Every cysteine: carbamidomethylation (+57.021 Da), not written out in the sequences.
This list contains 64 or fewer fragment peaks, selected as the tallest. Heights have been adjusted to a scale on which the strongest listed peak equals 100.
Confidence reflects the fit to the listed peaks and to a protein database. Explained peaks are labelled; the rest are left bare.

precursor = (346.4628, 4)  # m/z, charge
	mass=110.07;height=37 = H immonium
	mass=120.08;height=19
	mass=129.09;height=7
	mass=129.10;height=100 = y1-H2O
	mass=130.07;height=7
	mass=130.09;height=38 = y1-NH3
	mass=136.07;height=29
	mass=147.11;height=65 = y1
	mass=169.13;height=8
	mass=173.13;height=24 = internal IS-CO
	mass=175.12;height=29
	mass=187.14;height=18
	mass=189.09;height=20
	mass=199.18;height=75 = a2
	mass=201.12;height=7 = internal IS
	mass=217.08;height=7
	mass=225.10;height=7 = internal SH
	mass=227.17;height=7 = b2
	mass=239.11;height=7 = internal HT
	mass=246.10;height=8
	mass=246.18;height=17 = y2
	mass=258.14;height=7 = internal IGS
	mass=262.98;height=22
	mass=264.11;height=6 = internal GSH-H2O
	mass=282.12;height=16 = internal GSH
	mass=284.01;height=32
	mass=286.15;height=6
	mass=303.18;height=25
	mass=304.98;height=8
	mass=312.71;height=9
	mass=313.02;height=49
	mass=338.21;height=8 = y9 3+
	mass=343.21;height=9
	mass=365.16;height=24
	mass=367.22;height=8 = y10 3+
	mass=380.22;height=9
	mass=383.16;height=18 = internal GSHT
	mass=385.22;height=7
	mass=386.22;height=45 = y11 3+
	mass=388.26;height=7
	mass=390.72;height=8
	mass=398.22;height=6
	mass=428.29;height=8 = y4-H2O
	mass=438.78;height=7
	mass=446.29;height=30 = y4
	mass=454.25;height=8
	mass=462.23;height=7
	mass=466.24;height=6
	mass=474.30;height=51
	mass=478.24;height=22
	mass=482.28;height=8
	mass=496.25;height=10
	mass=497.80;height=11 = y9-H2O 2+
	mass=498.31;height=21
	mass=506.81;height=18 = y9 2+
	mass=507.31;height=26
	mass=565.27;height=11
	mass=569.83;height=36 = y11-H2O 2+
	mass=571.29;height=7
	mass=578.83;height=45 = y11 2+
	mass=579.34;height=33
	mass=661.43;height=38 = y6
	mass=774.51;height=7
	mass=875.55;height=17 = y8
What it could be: {"LIGSHTISKVTVK": "99%"}
Formula: C62H111N17O18 | Calculated mass: 1381.8293 Da | Cleavages seen: 8 of 12 | Protein's organism: Homo sapiens | Neutral mass: 1381.822 Da | Order not fixed by the main ion series: T6-I7, S8-K9, V10-T11

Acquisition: The origin of the sample is Homo sapiens. enzyme=trypsin. MS/MS fragmentation: HCD.